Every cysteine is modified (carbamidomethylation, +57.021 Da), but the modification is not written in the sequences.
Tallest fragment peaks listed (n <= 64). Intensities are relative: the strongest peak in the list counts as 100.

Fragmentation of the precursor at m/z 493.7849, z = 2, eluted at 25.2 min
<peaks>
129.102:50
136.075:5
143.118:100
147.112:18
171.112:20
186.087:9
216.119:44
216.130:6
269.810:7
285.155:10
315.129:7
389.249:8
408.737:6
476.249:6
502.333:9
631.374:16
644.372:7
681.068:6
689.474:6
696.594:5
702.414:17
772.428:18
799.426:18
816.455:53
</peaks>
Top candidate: AVNAEINKK
Estimated probability: 0.99
Molecular formula: C42H75N13O14
Precursor mass error: -0.4 ppm
Bonds covered: 6 of 8
Protein match: Aspartyl/glutamyl-tRNA(Asn/Gln) amidotransferase subunit B (gatB, B9LA32)
Residues the ladder does not order: A1-V2, N7-K8
Assigned peaks: 129.102 y1-H2O; 143.118 a2; 147.112 y1; 171.112 b2; 186.087 internal NA; 285.155 b3; 315.129 internal NAE; 389.249 y3; 502.333 y4; 631.374 y5; 702.414 y6; 799.426 y7-NH3; 816.455 y7

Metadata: The material is from Nautilia sp. PV-1. Cells lysed in Laemmli buffer with sonication and urea, SDS-PAGE gel bands trypsin-digested, peptides desalted on a precolumn and separated on a 75 µm nano column; label-free spectral counting on Q Exactive HF with nanoelectrospray. Sample conditions: strain: PV-1; material: cells; genome: NZ_CP026530. Digestion protease: trypsin. Spectra were acquired on Q Exactive HF.